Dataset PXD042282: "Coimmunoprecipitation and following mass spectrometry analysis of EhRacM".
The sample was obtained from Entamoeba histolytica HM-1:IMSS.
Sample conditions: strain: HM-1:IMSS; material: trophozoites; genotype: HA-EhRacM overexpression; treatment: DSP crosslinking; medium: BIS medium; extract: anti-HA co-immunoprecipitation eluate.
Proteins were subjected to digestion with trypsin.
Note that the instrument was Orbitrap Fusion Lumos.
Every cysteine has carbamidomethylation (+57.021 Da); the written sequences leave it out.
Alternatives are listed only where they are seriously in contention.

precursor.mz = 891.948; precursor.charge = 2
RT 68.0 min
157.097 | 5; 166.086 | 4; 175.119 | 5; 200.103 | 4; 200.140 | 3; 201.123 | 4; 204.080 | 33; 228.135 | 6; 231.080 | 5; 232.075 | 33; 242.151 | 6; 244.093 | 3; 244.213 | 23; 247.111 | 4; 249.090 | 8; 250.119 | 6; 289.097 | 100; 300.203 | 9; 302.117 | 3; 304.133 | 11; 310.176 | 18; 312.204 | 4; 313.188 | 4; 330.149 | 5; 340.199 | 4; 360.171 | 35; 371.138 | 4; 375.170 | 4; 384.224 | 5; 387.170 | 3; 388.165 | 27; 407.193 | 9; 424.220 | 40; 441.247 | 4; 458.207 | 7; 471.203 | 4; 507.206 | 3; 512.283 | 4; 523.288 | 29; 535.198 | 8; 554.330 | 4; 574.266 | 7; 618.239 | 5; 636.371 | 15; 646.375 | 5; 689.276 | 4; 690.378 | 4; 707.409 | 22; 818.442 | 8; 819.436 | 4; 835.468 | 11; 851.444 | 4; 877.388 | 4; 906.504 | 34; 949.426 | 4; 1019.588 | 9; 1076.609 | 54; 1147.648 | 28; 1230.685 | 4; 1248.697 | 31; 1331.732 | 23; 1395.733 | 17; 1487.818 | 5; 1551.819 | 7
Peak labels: 310.176 (y2); 424.220 (y3); 523.288 (y4); 636.371 (y5); 707.409 (y6); 835.468 (y7); 906.504 (y8); 1019.588 (y9); 1076.609 (y10); 1147.648 (y11); 1248.697 (y12); 1395.733 (y13); 1551.819 (y15); 232.075 (b2); 289.097 (b3); 388.165 (b4); 535.198 (b5); 877.388 (b9); 407.193 (y3-NH3); 690.378 (y6-NH3); 818.442 (y7-NH3); 1230.685 (y12-H2O); 1331.732 (y13-CH4SO); 1487.818 (y15-CH4SO); 471.203 (b5-CH4SO); 618.239 (b6-H2O); 689.276 (b7-H2O); 204.080 (a2); 360.171 (a4); 507.206 (a5); 157.097 (int GV); 200.103 (int AQ); 228.135 (int AGV); 231.080 (int M(+15.99)T-H2O); 242.151 (int AGL); 247.111 (int VM(+15.99)); 249.090 (int M(+15.99)T); 304.133 (int GVM(+15.99)); 313.188 (int LAQ); 375.170 (int AGVM(+15.99)); 384.224 (int LAQA)
Peptide: CAGVM(+15.99)TAGLAQALVNYK
Confidence: 99%
Next best: none close
Calculated mass: 1781.8804 Da
Matched intensity: 85%
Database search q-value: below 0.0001
Protein match: NAD(FAD)-dependent dehydrogenase, putative (EHI_099700, C4M6H3)
Taxon: Entamoeba histolytica
Measured neutral mass: 1781.881 Da